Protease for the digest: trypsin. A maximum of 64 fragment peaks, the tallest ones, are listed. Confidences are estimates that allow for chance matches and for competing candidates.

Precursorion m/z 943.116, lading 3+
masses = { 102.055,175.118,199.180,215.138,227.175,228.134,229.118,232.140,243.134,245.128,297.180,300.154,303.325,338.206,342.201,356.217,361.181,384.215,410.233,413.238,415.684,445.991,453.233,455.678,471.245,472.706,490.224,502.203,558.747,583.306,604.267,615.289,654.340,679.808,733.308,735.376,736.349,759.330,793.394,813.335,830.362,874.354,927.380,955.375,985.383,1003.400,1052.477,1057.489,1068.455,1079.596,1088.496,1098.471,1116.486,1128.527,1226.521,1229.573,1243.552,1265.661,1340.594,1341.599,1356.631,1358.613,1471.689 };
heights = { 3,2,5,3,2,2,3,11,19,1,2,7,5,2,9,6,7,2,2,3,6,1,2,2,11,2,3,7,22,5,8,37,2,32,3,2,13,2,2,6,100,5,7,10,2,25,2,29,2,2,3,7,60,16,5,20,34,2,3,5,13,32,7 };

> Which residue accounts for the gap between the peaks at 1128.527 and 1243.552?
The gap amounts to 115.025; the matching residue is aspartate (D) at residue mass 115.027.

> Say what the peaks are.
{"175.12": "y1", "232.14": "y2", "361.18": "y3", "490.22": "y4", "604.27": "y5", "733.31": "y6", "830.36": "y7", "415.68": "y7++", "472.71": "y8++", "1057.49": "y9", "1128.53": "y10", "1243.55": "y11", "1356.63": "y12", "1358.61": "b12", "1471.69": "b13", "813.34": "y7-NH3", "927.38": "y8-NH3", "1226.52": "y11-NH3", "1340.59": "b12-H2O", "199.18": "int. LI-CO", "215.14": "int. EL-CO", "227.18": "int. LI", "228.13": "int. LN", "229.12": "int. ID", "243.13": "int. EL", "300.15": "int. IDA", "338.21": "int. ELI-H2O", "342.20": "int. LID", "356.22": "int. ELI", "413.24": "int. LIDA", "471.25": "int. DELI", "102.06": "immonium E"}

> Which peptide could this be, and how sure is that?
- VGPTM(ox)EEDELIQLIDALNPENEEGR | 99%